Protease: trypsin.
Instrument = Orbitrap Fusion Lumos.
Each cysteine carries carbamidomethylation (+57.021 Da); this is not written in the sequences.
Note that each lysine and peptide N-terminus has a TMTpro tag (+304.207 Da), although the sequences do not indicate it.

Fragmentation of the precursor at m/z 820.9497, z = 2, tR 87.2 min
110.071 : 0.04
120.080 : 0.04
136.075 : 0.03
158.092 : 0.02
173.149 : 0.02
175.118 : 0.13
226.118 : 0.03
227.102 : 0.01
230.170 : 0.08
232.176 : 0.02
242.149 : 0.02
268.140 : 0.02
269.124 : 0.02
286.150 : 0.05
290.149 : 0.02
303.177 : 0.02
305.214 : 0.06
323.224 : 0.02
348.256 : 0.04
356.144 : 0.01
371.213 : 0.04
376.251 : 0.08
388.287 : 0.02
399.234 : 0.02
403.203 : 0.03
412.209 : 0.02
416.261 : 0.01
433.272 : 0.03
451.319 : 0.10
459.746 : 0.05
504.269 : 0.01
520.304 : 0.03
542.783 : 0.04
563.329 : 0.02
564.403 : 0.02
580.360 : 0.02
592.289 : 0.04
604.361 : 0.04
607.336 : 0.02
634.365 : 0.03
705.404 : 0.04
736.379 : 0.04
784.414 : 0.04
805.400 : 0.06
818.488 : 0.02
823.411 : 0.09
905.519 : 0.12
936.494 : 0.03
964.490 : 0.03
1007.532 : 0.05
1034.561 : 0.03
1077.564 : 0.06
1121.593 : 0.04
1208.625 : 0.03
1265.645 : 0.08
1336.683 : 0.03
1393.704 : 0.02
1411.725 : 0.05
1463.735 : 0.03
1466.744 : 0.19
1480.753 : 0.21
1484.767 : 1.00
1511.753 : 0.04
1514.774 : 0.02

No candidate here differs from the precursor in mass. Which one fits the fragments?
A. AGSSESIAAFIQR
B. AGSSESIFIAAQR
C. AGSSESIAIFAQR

Choice A, AGSSESIAAFIQR. In terms of matched b and y ions, the counts are 20 for A, 16 for B and 18 for C.

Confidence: 0.99
Matched peaks:
| m/z | ion |
|---|---|
| 120.080 | imm F |
| 158.092 | y1-NH3 |
| 175.118 | y1 |
| 286.150 | y2-NH3 |
| 290.149 | int. AAF |
| 303.177 | y2 |
| 305.214 | cleaved tag |
| 348.256 | a1 |
| 376.251 | b1 |
| 399.234 | y3-NH3 |
| 416.261 | y3 |
| 433.272 | b2 |
| 520.304 | b3 |
| 563.329 | y4 |
| 607.336 | b4 |
| 634.365 | y5 |
| 705.404 | y6 |
| 736.379 | b5 |
| 805.400 | b6-H2O |
| 818.488 | y7 |
| 823.411 | b6 |
| 905.519 | y8 |
| 936.494 | b7 |
| 1007.532 | b8 |
| 1034.561 | y9 |
| 1121.593 | y10 |
| 1208.625 | y11 |
| 1265.645 | y12 |